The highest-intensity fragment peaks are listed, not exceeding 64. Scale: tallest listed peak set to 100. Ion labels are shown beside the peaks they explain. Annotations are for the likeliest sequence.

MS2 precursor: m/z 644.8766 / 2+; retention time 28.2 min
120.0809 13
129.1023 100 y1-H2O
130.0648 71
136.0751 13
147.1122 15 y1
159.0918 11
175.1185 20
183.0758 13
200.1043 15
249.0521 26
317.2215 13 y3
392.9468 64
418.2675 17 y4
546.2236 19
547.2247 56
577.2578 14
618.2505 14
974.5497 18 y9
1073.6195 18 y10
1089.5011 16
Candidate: KSVNESIITGIK
Probability correct: 90%
Modified residues: none; Molecular formula: C56H101N15O19; Calculated mass: 1287.7398 Da; Bond coverage: 5 of 11; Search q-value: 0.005; Protein's organism: Plasmodium falciparum; Observed mass: 1287.739 Da

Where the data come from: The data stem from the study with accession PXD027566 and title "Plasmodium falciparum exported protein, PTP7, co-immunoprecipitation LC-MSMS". Derived from Plasmodium falciparum 3D7. Experimental condition: material: infected red blood cells, mid-trophozoite stage; genotype: PTP7-GFP endogenous tag; treatment: GFP-Trap pull-down of PTP7-GFP; time: mid-trophozoite stage; medium: RPMI 1640 with human serum and AlbuMAX II, human red blood cells; extract: co-immunoprecipitation eluate (GFP-Trap). The proteins were cleaved with trypsin. Instrument: Q Exactive HF.